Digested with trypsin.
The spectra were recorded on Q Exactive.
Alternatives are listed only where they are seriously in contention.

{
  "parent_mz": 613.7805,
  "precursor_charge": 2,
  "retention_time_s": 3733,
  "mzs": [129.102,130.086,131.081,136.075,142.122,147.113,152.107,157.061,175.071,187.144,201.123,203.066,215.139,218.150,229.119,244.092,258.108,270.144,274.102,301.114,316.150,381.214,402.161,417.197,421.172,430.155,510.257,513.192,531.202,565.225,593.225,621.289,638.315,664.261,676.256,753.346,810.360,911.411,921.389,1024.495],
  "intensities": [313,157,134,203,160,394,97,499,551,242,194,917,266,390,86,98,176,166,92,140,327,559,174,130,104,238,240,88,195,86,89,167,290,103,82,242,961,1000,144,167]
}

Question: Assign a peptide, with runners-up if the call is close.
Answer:
  SDLTGDQEYAK	0.99

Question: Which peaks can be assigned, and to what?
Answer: 129.10 (y1-H2O); 130.09 (y1-NH3); 136.08 (Y immonium); 147.11 (y1); 175.07 (a2); 187.14 (int. LT-CO); 201.12 (y2-NH3); 203.07 (b2); 215.14 (int. LT); 218.15 (y2); 229.12 (int. DL); 244.09 (int. DQ); 258.11 (int. QE); 274.10 (int. TGD); 301.11 (int. GDQ); 316.15 (b3); 381.21 (y3); 402.16 (int. TGDQ); 417.20 (b4); 421.17 (int. QEY); 430.16 (int. GDQE); 510.26 (y4); 621.29 (y5-NH3); 638.32 (y5); 753.35 (y6); 810.36 (y7); 911.41 (y8); 1024.50 (y9)

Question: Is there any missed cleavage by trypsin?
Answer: The peptide contains none.